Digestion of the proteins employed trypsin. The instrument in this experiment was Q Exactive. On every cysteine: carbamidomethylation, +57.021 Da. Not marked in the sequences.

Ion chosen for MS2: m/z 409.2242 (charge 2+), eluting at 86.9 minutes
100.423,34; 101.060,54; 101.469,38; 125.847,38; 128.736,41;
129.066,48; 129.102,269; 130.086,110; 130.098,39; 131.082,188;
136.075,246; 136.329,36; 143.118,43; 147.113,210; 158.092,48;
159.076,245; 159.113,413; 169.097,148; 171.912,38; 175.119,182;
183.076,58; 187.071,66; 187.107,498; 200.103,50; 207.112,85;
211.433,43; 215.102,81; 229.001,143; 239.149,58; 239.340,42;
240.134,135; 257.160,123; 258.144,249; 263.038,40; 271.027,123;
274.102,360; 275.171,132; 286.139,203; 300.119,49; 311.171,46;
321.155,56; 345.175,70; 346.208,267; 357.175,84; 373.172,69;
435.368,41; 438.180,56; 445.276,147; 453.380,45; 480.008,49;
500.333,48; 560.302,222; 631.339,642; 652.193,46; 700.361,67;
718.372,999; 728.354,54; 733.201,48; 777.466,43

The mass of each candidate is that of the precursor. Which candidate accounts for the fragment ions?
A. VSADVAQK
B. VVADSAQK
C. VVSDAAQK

Answer: A
Number of matched b and y ions: 10 for A, 4 for B and 4 for C.

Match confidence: confident, 99%
Peak assignments:
- y1, 147.113
- y2, 275.171
- y3, 346.208
- y4, 445.276
- y5, 560.302
- y6, 631.339
- y7, 718.372
- b2, 187.107
- b3, 258.144
- b4, 373.172
- y1-H2O, 129.102
- y1-NH3, 130.086
- y2-H2O, 257.160
- y7-H2O, 700.361
- b2-H2O, 169.097
- b3-H2O, 240.134
- a2, 159.113
- a4, 345.175
- SA-CO internal, 131.082
- SA internal, 159.076
- AD internal, 187.071
- AQ internal, 200.103
- DV internal, 215.102
- SAD internal, 274.102
- ADV internal, 286.139
- ADVA internal, 357.175